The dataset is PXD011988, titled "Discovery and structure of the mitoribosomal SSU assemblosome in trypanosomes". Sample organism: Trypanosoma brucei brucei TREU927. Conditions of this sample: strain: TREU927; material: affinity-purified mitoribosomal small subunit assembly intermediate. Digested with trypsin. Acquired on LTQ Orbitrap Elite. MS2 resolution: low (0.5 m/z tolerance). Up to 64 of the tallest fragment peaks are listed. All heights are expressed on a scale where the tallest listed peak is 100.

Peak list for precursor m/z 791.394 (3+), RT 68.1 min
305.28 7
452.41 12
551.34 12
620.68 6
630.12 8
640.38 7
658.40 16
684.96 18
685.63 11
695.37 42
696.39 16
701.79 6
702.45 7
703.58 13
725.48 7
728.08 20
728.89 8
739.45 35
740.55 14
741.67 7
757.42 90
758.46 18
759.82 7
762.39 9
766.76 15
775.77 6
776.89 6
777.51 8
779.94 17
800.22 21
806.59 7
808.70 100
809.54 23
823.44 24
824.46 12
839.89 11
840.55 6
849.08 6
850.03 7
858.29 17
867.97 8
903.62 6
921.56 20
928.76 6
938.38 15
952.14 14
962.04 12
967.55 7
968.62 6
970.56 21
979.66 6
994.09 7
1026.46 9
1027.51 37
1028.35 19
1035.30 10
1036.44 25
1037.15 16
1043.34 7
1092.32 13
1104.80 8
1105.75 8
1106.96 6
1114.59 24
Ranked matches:
1. ATEPVC(+57.02)VPIFSNSFQGSVFSAK (prob. 99%)
PTMs: carbamidomethylation on C6; Elemental formula: C107H162N26O33S; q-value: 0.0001; Organism: Trypanosoma brucei
Fragment annotation: 305.28: y3+ | 452.41: y4+ | 551.34: y5+ | 630.12: y12++ | 640.38: b6-H2O+ | 658.40: b6+ or b12++ | 695.37: y7+ | 696.39: y7+ isotope | 701.79: b13++ | 703.58: y13++ | 739.45: b7-H2O+ | 740.55: b7-H2O+ isotope | 757.42: b7+ | 758.46: b7+ isotope | 808.70: y15++ | 823.44: y8+ | 824.46: y8+ isotope | 839.89: b15++ | 849.08: y16-H2O++ | 858.29: y16++ | 867.97: b16++ | 938.38: y17++ | 952.14: b18-H2O++ | 967.55: b9+ | 970.56: y9+ | 1027.51: y19-H2O++ or y19-NH3++ | 1036.44: y19++ | 1114.59: b10+